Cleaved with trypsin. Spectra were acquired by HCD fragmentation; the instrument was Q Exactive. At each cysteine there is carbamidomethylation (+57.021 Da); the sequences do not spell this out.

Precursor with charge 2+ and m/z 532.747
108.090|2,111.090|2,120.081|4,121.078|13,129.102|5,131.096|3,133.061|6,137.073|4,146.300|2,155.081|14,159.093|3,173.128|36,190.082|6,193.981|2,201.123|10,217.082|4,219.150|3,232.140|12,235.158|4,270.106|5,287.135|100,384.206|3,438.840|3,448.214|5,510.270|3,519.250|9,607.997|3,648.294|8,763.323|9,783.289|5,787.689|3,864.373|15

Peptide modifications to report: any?
The answer is no.

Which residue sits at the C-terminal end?
Arginine, written R.

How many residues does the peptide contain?
10 residues long.

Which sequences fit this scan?
SLTDEATDGR, confident

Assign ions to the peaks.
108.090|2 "unassigned",111.090|2 "unassigned",120.081|4 "unassigned",121.078|13 "unassigned",129.102|5 "unassigned",131.096|3 "unassigned",133.061|6 "unassigned",137.073|4 "unassigned",146.300|2 "unassigned",155.081|14 "unassigned",159.093|3 "unassigned",173.128|36 "a2",190.082|6 "unassigned",193.981|2 "unassigned",201.123|10 "b2",217.082|4 "unassigned",219.150|3 "unassigned",232.140|12 "y2",235.158|4 "unassigned",270.106|5 "unassigned",287.135|100 "unassigned",384.206|3 "unassigned",438.840|3 "unassigned",448.214|5 "y4",510.270|3 "unassigned",519.250|9 "y5",607.997|3 "unassigned",648.294|8 "y6",763.323|9 "y7",783.289|5 "unassigned",787.689|3 "unassigned",864.373|15 "y8"

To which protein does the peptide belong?
FAD-binding domain-containing protein (LOC112280063, A0A2K1KTL8), residues 262 to 271.

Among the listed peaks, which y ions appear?
y2, y4, y5, y6, y7 and y8.